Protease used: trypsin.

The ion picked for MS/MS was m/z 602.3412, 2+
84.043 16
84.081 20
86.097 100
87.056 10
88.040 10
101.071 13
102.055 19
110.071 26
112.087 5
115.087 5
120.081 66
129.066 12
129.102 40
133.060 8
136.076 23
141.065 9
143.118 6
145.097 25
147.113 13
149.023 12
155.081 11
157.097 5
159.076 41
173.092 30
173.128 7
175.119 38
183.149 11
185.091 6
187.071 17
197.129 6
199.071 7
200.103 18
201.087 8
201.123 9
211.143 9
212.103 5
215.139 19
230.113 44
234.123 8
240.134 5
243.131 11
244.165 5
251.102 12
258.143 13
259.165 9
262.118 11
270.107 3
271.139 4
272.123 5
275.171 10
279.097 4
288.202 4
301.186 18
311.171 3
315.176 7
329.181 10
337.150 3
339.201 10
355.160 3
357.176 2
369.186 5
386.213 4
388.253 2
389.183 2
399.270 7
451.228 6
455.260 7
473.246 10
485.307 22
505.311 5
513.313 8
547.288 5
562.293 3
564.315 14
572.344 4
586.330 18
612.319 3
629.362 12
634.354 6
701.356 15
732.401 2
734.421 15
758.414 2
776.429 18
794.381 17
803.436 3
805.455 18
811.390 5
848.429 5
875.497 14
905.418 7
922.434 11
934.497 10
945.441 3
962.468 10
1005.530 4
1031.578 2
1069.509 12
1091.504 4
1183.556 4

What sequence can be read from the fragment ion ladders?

Charge 2+ and m/z 602.3412 put the neutral mass of the precursor at 1202.668 Da.

y series read C-terminus first; origin at water plus a proton (19.018):
y1 147.113: +128.095 = K
y2 275.171: +128.058 = Q
y3 388.253: +113.082 = L/I
y4 485.307: +97.054 = P
y5 572.344: +87.037 = S
y6 629.362: +57.018 = G
y7 776.429: +147.067 = F
y8 875.497: +99.068 = V
y10 1031.578: +156.081 = possibly G + V (order not shown)
The whole peptide (MH+) lies 172.10 above the last y ion, matching possibly A + T (order not shown)

b ladder, read from the N-terminal end, beginning with a proton (1.007):
b2 173.092: +172.085 = possibly A + T (order not shown)
b3 230.113: +57.021 = G
b4 329.181: +99.068 = V

Partial sequence: [gap 172.085]GVVFGSPLQK. Read L as L or I.

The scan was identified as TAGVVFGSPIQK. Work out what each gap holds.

- TA: calculated 172.085, observed 172.085
Whole peptide: calculated 1202.666 Da, measured 1202.668.

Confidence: very high, 99%
Peak annotations: 147.113 y1; 275.171 y2; 388.253 y3; 485.307 y4; 572.344 y5; 629.362 y6; 776.429 y7; 875.497 y8; 1031.578 y10; 173.092 b2; 230.113 b3; 329.181 b4; 129.102 y1-18; 258.143 y2-17; 758.414 y7-18; 155.081 b2-18; 212.103 b3-18; 311.171 b4-18; 701.356 b8-18; 145.097 a2; 301.186 a4; 339.201 PIQ internal; 389.183 FGSP internal; 84.081 immonium K-17; 86.097 immonium L/I; 101.071 immonium Q; 120.081 immonium F
Another precursor seems to contribute: DAESAFNFQC(cam)ETTKR (3+), giving 175.119 y1; 187.071 b2; 505.311 y4; 634.354 y5; 794.381 y6; 922.434 y7; 1069.509 y8; 1183.556 y9